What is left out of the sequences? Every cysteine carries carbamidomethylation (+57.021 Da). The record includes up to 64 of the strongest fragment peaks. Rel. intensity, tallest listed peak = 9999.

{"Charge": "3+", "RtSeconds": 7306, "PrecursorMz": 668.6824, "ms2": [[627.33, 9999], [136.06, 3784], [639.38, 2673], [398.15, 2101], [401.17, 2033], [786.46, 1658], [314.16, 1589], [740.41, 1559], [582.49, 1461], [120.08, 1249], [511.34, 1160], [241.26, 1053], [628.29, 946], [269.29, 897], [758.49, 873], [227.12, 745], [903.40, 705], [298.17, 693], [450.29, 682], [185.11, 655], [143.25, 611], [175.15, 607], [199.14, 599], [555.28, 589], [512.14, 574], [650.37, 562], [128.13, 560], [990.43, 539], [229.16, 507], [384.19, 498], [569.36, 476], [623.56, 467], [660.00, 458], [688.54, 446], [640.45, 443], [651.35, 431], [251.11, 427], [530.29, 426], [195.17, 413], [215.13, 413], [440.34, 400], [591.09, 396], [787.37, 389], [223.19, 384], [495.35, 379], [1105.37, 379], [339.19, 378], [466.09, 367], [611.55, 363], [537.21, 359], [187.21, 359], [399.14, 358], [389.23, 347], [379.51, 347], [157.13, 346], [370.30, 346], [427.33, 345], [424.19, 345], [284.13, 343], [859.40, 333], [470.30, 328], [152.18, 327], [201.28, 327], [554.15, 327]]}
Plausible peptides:
- (+42.01)-ILELAGFLDSYIPEPER (confidence 45%)
- (+42.01)-IIELAGFLDSYIPEPER (confidence 45%)
These differ only by I and L, which have the same mass.
Precursor neutral mass: 2003.025 Da
Assignments under the best match: immonium F 120.08 | a1 128.13 | immonium Y 136.06 | y1-H2O 157.13 | y1 175.15 | a2 241.26 | b2 269.29 | y5^2 314.16 | a3 370.30 | y3-NH3 384.19 | b3 398.15 | b3 13C 399.14 | y3 401.17 | b8^2 450.29 | b4 511.34 | y4 530.29 | b5 582.49 | y5 627.33 | y5 13C 628.29 | b6 639.38 | b6 13C 640.45 | y6 740.41 | a7 758.49 | b7 786.46 | b7 13C 787.37 | y7 903.40 | y8 990.43

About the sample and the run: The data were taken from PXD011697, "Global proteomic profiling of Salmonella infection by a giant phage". The study asks whether mass spectrometry can characterise the proteome of the giant Salmonella phage SPN3US during liquid infection of Salmonella Typhimurium. Cultures were infected with phage or mock-infected with buffer and sampled at several time points after infection. Whole-cell proteins were separated by SDS-PAGE and each lane was cut into slices for LC-MS/MS. Experimental condition: organism: Salmonella enterica serovar Typhimurium; material: cells; medium: M9CA medium with glucose. Digest: trypsin. These spectra were measured on Orbitrap Fusion Lumos. Fragments were measured at unit resolution, so match them within 0.5 m/z.